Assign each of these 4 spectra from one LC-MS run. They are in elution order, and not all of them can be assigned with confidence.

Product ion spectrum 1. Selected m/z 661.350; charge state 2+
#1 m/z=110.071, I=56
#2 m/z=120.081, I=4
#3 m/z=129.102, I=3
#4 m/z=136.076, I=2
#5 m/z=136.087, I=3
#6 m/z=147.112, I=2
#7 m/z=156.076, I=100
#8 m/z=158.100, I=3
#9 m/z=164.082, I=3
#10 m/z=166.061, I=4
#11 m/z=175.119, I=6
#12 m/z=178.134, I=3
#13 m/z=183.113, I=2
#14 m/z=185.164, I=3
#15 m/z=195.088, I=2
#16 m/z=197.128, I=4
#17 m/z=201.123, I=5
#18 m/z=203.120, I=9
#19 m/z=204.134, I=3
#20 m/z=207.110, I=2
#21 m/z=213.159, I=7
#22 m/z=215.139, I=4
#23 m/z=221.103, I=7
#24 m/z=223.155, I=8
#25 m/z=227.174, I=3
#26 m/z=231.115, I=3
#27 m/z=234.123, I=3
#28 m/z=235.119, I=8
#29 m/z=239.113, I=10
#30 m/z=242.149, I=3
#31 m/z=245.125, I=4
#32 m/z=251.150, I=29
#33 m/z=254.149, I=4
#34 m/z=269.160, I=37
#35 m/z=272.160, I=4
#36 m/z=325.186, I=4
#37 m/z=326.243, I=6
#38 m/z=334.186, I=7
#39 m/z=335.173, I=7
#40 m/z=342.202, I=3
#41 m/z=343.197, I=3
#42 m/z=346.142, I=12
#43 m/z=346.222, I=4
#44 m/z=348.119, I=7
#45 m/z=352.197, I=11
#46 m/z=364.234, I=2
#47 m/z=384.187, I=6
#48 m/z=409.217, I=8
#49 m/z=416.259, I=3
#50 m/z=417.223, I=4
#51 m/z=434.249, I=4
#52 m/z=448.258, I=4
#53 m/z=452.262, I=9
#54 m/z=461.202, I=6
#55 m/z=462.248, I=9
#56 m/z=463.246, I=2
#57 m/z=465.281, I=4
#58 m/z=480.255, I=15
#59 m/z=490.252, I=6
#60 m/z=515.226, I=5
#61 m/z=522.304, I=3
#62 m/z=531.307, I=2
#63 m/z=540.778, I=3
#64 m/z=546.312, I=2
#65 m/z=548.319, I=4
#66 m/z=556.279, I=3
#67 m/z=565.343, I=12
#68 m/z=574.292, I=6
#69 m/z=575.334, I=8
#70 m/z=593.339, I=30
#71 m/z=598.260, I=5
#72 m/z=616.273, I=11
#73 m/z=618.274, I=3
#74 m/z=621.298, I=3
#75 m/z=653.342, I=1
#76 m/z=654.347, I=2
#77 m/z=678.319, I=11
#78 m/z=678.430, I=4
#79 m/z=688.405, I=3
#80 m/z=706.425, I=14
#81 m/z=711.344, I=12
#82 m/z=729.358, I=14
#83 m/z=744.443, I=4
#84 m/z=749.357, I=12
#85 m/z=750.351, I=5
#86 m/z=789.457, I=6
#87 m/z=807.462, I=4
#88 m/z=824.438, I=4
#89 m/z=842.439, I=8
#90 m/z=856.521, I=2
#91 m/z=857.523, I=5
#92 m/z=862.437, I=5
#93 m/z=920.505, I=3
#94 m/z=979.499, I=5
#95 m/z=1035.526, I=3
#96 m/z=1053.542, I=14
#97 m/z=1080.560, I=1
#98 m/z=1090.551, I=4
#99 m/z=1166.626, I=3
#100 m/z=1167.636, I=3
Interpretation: AGLTHIITMDLH
How sure: 0.50
Runners-up: AGLTHLITMDLH [0.50]
Leucine and isoleucine cannot be told apart here.
Measured neutral mass: 1320.685 Da
What each peak is under the best match: y1 at 156.076, y2 at 269.160, y3 at 384.187, y4 at 515.226, y5 at 616.273, y6 at 729.358, y7 at 842.439, y8 at 979.499, y8^2 at 490.252, y9^2 at 540.778, b3 at 242.149, b4 at 343.197, b5 at 480.255, b6 at 593.339, b7 at 706.425, b8 at 807.462, b10 at 1053.542, b11 at 1166.626, y2-H2O at 251.150, y5-H2O at 598.260, y6-H2O at 711.344, y7-H2O at 824.438, b4-H2O at 325.186, b5-H2O at 462.248, b6-H2O at 575.334, b7-H2O at 688.405, b8-H2O at 789.457, b9-H2O at 920.505, b10-H2O at 1035.526, a5 at 452.262, a6 at 565.343, a7 at 678.430, int LT-H2O at 197.128, int LT at 215.139, int TH-H2O at 221.103, int II at 227.174, int TH at 239.113, int GLT-H2O at 254.149, int GLT at 272.160, int LTH-H2O at 334.186, int TMD at 348.119, int LTH at 352.197, int HII at 364.234, int GLTH at 409.217, int ITMD at 461.202, int LTHI at 465.281, Imm-H at 110.071, b11 iso1 at 1167.636

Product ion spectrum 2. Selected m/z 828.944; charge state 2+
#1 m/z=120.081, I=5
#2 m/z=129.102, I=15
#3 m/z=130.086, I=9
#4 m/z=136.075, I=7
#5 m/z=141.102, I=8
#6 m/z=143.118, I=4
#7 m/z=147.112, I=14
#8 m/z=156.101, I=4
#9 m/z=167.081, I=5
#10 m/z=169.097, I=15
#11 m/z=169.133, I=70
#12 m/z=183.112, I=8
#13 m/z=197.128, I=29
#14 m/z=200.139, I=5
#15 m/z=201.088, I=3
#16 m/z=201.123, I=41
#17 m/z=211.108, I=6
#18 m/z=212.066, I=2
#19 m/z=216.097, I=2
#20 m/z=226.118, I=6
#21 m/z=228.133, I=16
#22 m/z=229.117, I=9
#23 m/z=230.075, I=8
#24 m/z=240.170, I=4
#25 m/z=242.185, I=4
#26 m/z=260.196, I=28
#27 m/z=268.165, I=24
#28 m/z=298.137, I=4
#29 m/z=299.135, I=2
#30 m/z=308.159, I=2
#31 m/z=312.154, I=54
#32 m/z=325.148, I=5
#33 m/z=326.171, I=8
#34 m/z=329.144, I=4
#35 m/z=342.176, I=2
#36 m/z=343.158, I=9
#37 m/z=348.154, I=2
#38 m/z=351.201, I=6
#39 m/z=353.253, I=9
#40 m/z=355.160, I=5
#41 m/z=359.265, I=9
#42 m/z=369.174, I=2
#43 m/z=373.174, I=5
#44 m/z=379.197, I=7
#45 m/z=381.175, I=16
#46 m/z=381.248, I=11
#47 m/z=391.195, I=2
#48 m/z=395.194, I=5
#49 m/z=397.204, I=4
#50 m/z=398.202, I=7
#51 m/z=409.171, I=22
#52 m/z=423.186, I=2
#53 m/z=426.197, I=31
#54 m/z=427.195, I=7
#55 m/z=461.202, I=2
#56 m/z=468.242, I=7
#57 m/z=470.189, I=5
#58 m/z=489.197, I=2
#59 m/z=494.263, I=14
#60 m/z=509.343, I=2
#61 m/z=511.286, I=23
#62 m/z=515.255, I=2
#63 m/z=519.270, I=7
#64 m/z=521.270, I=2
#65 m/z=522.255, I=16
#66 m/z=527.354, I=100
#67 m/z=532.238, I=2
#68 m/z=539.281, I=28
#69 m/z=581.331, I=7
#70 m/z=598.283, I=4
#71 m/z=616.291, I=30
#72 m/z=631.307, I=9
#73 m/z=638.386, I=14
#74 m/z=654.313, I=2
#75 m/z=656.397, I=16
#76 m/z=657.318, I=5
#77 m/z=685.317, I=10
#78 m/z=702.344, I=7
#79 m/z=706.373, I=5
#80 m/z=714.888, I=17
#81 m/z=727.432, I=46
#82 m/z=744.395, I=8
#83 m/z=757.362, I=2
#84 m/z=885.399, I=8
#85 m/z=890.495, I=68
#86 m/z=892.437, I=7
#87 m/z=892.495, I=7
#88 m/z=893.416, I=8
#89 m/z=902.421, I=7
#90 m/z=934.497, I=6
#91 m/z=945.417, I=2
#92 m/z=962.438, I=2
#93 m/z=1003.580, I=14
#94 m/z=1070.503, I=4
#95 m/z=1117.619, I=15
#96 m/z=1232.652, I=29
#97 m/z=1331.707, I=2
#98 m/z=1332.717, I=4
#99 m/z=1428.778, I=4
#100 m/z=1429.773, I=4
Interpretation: DIPVDNLYAEPAVLK
How sure: 0.99
Runners-up: none
Theoretical neutral mass: 1655.8770 Da
Protein match: Ribose-phosphate pyrophosphokinase 1 (PRPS1, P60891)
Taxon: Homo sapiens
Measured neutral mass: 1655.873 Da
What each peak is: y1 at 147.112, y2 at 260.196, y3 at 359.265, y5 at 527.354, y6 at 656.397, y7 at 727.432, y8 at 890.495, y9 at 1003.580, y10 at 1117.619, y11 at 1232.652, y12 at 1331.707, y13 at 1428.778, y13^2 at 714.888, b2 at 229.117, b3 at 326.171, b6 at 654.313, y1-H2O at 129.102, y1-NH3 at 130.086, y2-H2O at 242.185, y6-H2O at 638.386, y13-NH3^2 at 706.373, b2-H2O at 211.108, b3-H2O at 308.159, b5-H2O at 522.255, a2 at 201.123, int PA-CO at 141.102, int PA at 169.097, int PV-CO at 169.133, int PV at 197.128, int NL-CO at 200.139, int AE at 201.088, int NL at 228.133, int DN at 230.075, int PAV at 268.165, int AEP at 298.137, int PVD at 312.154, int VDN at 329.144, int DNL at 343.158, int AEPA at 369.174, int PAVL at 381.248, int NLY at 391.195, int EPAV at 397.204, int PVDN at 426.197, int YAEP at 461.202, int PVDNL at 539.281, int PVDNLY at 702.344, Imm-Y at 136.075, y13 iso1 at 1429.773

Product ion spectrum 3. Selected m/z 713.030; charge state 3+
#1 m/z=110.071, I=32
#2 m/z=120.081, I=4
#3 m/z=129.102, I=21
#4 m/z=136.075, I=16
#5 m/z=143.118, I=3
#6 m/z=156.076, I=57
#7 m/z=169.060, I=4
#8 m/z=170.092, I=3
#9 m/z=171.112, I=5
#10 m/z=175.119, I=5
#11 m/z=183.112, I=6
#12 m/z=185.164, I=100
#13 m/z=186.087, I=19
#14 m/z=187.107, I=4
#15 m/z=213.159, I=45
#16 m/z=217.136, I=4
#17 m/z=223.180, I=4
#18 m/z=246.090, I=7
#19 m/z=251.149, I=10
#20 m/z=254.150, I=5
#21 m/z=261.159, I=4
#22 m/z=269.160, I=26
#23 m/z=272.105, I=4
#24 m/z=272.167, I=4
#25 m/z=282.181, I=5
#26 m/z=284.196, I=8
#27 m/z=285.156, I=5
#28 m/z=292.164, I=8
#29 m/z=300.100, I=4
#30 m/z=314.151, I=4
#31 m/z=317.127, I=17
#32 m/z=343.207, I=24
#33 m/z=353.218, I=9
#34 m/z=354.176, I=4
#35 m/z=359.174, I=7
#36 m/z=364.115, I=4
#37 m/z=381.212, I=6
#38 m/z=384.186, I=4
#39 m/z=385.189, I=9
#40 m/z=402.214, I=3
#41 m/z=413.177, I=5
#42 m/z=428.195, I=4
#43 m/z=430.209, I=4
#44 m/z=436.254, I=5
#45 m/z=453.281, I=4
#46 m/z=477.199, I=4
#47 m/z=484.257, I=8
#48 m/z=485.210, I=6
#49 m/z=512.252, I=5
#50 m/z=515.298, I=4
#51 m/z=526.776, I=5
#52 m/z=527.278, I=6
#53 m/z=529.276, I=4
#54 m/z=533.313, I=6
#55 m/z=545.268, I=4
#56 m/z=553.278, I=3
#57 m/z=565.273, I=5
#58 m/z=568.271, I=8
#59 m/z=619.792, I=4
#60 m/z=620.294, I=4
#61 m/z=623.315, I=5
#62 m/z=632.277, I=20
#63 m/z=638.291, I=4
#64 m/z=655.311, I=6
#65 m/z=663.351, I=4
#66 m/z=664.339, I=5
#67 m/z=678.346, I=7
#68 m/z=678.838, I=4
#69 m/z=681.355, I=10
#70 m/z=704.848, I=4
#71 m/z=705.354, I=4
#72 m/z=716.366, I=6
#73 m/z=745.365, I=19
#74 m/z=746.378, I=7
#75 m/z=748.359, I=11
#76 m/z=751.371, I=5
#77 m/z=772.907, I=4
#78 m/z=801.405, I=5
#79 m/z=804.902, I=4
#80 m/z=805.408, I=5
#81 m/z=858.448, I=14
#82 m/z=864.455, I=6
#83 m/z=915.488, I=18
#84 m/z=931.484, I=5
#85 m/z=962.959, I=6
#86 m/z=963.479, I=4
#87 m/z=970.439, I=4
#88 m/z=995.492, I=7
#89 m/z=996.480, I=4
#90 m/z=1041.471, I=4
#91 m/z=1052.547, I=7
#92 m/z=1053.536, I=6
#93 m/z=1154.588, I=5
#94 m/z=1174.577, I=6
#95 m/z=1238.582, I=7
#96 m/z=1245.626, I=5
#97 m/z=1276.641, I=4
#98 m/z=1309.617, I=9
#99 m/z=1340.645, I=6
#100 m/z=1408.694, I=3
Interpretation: LVANMLSVAGADHIITM(+15.99)DLH
How sure: 0.99
Runners-up: none
Theoretical neutral mass: 2136.0707 Da
Measured neutral mass: 2136.068 Da
What each peak is: y1 at 156.076, y2 at 269.160, y3 at 384.186, y5 at 632.277, y6 at 745.365, y7 at 858.448, y8 at 995.492, y11 at 1238.582, y11^2 at 619.792, y12 at 1309.617, y12^2 at 655.311, y13 at 1408.694, y13^2 at 704.848, y14^2 at 748.359, y15^2 at 804.902, y18^2 at 962.959, b2 at 213.159, b3 at 284.196, b5 at 529.276, y2-H2O at 251.149, y5-CH4SO at 568.271, y6-CH4SO at 681.355, y11-CH4SO at 1174.577, y12-CH4SO at 1245.626, y12-CH4SO^2 at 623.315, y14-CH4SO^2 at 716.366, y15-CH4SO^2 at 772.907, b4-NH3 at 381.212, b5-NH3 at 512.252, a2 at 185.164, int VA-CO at 143.118, int VA at 171.112, int AN at 186.087, int SV at 187.107, int NM at 246.090, int VAN at 285.156, int ANM at 317.127, int NML at 359.174, int TM(+15.99)D at 364.115, int ANML at 430.209, int ITM(+15.99)D at 477.199, Imm-H at 110.071, y11^2 iso1 at 620.294, y13^2 iso1 at 705.354, y15^2 iso1 at 805.408
Apparently also in the isolation window: GAYKIFVMATHGLLSSDAPR, charge 3, m/z 712.04; its peaks: y1 at 175.119, y3 at 343.207, y5 at 545.268, y9 at 915.488, y10 at 1052.547, b12 at 1276.641

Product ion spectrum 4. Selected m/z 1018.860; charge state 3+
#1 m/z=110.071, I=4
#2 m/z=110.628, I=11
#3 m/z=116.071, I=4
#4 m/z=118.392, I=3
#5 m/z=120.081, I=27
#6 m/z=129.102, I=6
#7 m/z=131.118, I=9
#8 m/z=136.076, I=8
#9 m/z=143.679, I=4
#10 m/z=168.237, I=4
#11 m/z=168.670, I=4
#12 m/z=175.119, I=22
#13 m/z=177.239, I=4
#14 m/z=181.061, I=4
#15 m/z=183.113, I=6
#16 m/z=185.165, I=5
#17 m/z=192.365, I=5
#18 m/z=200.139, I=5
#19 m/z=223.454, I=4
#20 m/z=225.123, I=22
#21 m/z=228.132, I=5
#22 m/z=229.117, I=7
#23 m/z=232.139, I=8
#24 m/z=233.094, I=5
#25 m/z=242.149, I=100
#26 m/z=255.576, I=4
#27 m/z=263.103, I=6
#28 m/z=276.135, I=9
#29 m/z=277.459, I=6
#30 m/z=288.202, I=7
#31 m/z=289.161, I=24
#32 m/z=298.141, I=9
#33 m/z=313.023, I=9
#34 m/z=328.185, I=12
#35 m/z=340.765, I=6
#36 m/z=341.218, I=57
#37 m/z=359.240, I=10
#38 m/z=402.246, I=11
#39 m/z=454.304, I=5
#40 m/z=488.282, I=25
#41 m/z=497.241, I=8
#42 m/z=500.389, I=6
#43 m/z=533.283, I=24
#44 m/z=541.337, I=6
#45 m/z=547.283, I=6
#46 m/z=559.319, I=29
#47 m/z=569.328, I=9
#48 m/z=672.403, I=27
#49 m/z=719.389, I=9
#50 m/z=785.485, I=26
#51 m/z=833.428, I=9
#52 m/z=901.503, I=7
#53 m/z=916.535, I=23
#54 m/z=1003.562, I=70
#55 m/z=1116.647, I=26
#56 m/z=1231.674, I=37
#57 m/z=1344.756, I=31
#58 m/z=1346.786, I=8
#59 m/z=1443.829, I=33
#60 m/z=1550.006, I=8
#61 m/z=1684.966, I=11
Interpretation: PQ(+0.98)EDKMKHC(+57.02)SKIQVIDISMILAEAIR
How sure: 0.75
Runners-up: PQEDKMKHC(+57.02)SKIQVIDISMILAEAIR at M+1 [0.15]; PQEDKMKHC(+57.02)SKIQ(+0.98)VIDISMILAEAIR [0.05]
Protein match: Ribose-phosphate pyrophosphokinase 1 (PRPS1, P60891)
Taxon: Homo sapiens
Measured neutral mass: 3053.558 Da
What each peak is under the best match: y1 at 175.119, y2 at 288.202, y3 at 359.240, y4 at 488.282, y5 at 559.319, y6 at 672.403, y7 at 785.485, y8 at 916.535, y9 at 1003.562, y10 at 1116.647, y11 at 1231.674, y12 at 1344.756, y13 at 1443.829, y15 at 1684.966, int QV-CO at 200.139, int QV at 228.132, int ID at 229.117, int IQ at 242.149, int VID at 328.185, int IQV at 341.218, int IQVI at 454.304, Imm-H at 110.071

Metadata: Species of origin: Homo sapiens. Fragmentation by HCD.